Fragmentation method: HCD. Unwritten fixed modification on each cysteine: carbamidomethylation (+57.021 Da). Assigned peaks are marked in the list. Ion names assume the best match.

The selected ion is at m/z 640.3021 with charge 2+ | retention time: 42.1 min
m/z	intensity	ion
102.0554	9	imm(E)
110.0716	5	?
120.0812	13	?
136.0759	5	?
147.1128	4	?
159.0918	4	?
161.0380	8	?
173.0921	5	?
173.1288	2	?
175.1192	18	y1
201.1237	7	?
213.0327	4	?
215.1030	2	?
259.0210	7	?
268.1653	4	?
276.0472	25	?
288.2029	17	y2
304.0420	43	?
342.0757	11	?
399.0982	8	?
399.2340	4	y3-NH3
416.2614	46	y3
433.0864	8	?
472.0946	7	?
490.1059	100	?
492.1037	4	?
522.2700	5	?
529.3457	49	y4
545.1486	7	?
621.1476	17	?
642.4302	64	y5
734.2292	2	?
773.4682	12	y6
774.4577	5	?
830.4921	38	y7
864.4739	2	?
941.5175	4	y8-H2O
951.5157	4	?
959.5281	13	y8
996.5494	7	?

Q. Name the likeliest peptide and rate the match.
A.
1) CCEGMLIQLR	0.99

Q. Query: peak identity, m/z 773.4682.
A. The annotation at m/z 773.4682 is y6, which stands for the last 6 residues (MLIQLR), charge 1+.